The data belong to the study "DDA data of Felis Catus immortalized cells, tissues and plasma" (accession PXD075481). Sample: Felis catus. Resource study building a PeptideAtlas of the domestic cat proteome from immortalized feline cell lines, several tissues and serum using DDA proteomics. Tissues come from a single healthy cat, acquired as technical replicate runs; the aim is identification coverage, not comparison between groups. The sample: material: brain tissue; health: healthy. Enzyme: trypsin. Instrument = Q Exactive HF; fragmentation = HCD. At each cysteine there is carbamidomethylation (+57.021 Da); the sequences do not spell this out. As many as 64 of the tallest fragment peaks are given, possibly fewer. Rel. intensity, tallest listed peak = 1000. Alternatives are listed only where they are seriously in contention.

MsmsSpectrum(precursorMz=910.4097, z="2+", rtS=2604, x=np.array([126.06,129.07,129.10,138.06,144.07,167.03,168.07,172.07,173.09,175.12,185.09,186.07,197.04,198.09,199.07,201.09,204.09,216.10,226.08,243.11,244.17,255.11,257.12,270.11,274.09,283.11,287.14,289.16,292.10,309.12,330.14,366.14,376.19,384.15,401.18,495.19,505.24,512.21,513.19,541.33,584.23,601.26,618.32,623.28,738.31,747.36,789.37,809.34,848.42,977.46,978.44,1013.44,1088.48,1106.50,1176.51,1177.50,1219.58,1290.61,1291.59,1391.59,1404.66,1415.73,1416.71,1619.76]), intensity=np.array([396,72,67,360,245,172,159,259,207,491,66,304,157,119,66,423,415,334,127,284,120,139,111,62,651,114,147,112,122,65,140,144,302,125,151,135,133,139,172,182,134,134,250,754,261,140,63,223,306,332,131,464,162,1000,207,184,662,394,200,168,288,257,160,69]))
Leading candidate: AESQNAIEETELESNR
Estimated probability: 99%
Other candidates: none close
PTMs: none
Chemical formula: C72H118N22O33
Calculated mass: 1818.8232 Da
Mass error: -10.1 ppm
Organism: Felis catus
Stretches of unproven order: A1-E2, S3-Q4
Fragment matches: a2 = 173.09, y1 = 175.12, b2 = 201.09, b3-18 = 270.11, y2 = 289.16, internal-SQN = 330.14, y3 = 376.19, internal-SQNA = 401.18, y4 = 505.24, b5-18 = 512.21, b5-17 = 513.19, b6-17 = 584.23, b6 = 601.26, y5 = 618.32, y6 = 747.36, y7 = 848.42, y8 = 977.46, y9-18 = 1088.48, y9 = 1106.50, y10 = 1219.58, y11 = 1290.61, y12 = 1404.66, y14 = 1619.76